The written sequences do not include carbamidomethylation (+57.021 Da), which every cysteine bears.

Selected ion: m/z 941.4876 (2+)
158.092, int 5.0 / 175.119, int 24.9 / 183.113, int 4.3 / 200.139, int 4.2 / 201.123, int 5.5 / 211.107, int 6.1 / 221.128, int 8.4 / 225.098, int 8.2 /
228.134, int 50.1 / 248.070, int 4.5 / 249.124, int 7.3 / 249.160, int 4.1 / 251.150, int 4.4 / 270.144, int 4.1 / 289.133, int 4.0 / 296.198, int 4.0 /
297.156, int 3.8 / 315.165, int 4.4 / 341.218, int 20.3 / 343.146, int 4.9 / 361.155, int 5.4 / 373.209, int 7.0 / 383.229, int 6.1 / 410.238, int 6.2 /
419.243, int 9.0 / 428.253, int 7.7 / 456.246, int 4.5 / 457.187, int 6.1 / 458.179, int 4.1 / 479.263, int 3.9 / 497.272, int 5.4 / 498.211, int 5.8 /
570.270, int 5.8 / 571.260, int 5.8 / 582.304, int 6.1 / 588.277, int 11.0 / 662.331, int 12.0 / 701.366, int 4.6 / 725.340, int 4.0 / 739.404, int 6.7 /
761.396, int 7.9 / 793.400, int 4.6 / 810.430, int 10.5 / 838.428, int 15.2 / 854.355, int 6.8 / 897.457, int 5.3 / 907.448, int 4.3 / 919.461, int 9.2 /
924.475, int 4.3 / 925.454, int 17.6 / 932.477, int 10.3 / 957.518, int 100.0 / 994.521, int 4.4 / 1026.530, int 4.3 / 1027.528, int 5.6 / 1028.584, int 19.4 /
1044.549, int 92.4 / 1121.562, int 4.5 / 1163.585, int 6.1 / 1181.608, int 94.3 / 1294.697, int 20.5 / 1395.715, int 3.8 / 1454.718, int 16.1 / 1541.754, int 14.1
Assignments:
ion	m/z
y(1)-NH3	158.09
y(1)	175.12
internal-LS-H2O	183.11
a(2)	200.14
internal-LS	201.12
b(2)-NH3	211.11
internal-HS	225.10
b(2)	228.13
internal-SC	248.07
internal-IH	251.15
y(2)-NH3	289.13
internal-PVV	296.20
internal-NLS-H2O	297.16
internal-NLS	315.17
b(3)	341.22
internal-LSC	361.16
internal-SPVV	383.23
b(4)-H2O	410.24
y(3)	419.24
b(4)	428.25
internal-VNEL	456.25
y(8)++	479.26
internal-SCIH	498.21
b(5)-H2O	570.27
y(10)-H2O++	582.30
b(5)	588.28
y(5)	662.33
b(6)	701.37
y(6)	761.40
a(7)	810.43
b(7)	838.43
a(8)	897.46
b(8)-H2O	907.45
b(8)	925.45
p-H2O++	932.48
y(8)	957.52
y(9)-H2O	1026.53
y(9)-NH3	1027.53
y(9)	1044.55
y(10)	1181.61
y(11)	1294.70
y(12)	1454.72
y(13)	1541.75
Ranking: {"LNLSCIHSPVVNELMR": "almost certain"}
Modified residues: only the fixed ones
Molecular formula: C80H136N24O24S2
Monoisotopic mass: 1880.9601 Da
Bond coverage: 11 of 15
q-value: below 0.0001
Source protein: Nucleolar protein 58 (NOP58, Q9Y2X3)
Species: Homo sapiens
Neutral mass: 1880.961 Da
Order not shown by the fragments: L1-N2, P9-V10, N12-E13, L14-M15

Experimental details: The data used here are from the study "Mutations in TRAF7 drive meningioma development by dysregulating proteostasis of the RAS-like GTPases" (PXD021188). Sample origin: Homo sapiens. The study asks how loss of the E3 ubiquitin ligase TRAF7, mutated in meningioma, rewires the proteome of primary meningeal cells. These shotgun proteome runs likely compare TRAF7 knockdown (shTRAF7) with GFP control knockdown (shGFP), in triplicate. Recorded for this sample: material: primary meningeal cells; extract: tryptic digest, total proteome. The proteins had been digested by trypsin. Analysis was carried out on Q Exactive HF.